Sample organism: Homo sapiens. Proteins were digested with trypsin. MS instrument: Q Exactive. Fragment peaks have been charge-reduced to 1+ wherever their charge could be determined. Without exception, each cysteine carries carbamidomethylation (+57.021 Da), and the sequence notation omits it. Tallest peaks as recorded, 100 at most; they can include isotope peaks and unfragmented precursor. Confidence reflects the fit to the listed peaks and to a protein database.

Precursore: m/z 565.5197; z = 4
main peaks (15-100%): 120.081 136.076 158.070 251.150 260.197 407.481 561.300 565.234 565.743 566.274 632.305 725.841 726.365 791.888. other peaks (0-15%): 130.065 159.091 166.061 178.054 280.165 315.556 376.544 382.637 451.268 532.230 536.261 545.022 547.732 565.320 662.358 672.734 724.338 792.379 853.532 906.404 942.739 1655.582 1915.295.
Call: LHTLVTEHCFPDM[Oxidation]TWDIK (90%)
Modifications: oxidation on M13; Monoisotopic mass: 2258.0500 Da; Precursor error: -0.1 ppm; Bonds covered: 6 of 17; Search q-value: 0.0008; Source protein: Large ribosomal subunit protein mL45 (MRPL45, Q9BRJ2); Protein positions: 160-177; Protein's organism: Homo sapiens; Precursor neutral mass: 2258.050 Da; Order not fixed by the main ion series: L1-H2, T3-T6, E7-D12, W15-D16, I17-K18
Assigned peaks: 260.20: y2, 561.30: y4, 662.36: y5, 532.23: y12³⁺, 251.15: b2, 725.84: b12²⁺, 906.40: y7-H2O, 451.27: int(HTLV), 120.08: imm(F), 159.09: imm(W)